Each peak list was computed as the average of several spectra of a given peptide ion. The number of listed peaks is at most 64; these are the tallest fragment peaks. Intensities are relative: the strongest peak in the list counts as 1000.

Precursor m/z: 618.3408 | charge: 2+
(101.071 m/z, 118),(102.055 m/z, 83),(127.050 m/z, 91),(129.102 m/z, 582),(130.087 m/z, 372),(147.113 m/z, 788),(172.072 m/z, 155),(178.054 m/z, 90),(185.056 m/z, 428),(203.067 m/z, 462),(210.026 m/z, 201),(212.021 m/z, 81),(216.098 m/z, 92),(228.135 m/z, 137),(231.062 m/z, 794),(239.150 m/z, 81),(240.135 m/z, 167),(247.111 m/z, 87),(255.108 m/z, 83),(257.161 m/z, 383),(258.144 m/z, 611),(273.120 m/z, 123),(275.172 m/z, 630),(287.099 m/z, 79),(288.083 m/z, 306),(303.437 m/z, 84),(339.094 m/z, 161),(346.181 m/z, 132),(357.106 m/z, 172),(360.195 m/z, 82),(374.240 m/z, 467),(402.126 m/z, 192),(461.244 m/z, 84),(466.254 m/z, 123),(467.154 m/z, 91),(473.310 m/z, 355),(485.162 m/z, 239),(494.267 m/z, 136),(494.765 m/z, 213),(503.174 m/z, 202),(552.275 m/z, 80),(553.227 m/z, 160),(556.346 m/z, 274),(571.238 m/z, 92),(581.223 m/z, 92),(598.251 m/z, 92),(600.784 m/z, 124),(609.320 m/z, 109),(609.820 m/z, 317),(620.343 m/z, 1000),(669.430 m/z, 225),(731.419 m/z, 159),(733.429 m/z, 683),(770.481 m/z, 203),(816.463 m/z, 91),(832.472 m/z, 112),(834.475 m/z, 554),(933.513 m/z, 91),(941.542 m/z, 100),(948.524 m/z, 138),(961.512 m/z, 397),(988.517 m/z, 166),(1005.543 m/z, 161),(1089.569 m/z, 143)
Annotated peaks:
* 147.11 = y1
* 275.17 = y2
* 258.14 = y2-NH3
* 129.10 = y1-H2O
* 961.51 = b8
* 257.16 = y2-H2O
* 130.09 = y1-NH3
* 731.42 = b6
* 1089.57 = b9
* 101.07 = Q immonium
* 832.47 = b7
* 933.51 = y8-H2O
* 102.06 = E immonium
Leading candidate: RQLLGYTEQK
Posterior probability: 0.90
Modifications: none
Chemical formula: C54H90N16O17
Calculated mass: 1234.6670 Da
Bonds covered: 4 of 9

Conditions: Source species: Escherichia coli. Fragmentation was carried out by HCD.